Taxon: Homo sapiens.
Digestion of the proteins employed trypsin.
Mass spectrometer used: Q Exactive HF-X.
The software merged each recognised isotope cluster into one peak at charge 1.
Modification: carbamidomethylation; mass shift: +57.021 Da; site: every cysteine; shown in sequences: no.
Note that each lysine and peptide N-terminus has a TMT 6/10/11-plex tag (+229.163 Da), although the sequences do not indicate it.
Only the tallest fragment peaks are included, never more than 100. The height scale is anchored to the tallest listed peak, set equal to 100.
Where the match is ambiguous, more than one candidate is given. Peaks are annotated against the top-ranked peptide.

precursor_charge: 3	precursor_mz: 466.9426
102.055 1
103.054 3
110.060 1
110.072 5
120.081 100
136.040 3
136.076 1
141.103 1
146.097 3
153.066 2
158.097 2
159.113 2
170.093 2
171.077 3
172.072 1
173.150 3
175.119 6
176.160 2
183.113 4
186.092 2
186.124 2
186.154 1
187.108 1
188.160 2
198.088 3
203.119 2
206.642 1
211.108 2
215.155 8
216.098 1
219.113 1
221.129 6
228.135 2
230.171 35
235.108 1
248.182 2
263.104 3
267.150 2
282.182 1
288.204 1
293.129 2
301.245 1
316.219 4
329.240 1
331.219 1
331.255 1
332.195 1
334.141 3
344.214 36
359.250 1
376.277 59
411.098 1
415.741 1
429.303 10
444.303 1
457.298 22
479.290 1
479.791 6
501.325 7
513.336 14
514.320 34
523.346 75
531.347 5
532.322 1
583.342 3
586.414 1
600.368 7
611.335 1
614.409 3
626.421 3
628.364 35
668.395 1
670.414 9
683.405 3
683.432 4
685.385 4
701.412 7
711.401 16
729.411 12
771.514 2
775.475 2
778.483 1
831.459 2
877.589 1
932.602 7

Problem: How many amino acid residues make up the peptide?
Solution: 8 residues.

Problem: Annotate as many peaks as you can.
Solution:
- y1+, 376.277
- y2+, 523.346
- y3+, 670.414
- b1+, 344.214
- b2+, 457.298
- b3+, 514.320
- b4+, 628.364
- b5+, 729.411
- y1-NH3+, 359.250
- b4-NH3+, 611.335
- b5-H2O+, 711.401
- a1+, 316.219
- a2+, 429.303
- a4+, 600.368
- a5+, 701.412
- int(GN), 172.072
- int(NT-H2O), 198.088
- int(NT), 216.098
- imm(F), 120.081
- whole tag, 230.171

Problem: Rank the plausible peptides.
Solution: NIGNTFFK
Probability: 99%

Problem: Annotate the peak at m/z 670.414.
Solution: You are looking at y3+ at m/z 670.414, which corresponds to the last 3 residues (FFK), charge 1+.

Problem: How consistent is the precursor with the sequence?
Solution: That is an error of -0.9 ppm, since the calculated m/z is 466.9430.

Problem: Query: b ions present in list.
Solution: b1, b2, b3, b4 and b5.

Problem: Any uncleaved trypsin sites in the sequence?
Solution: There are none.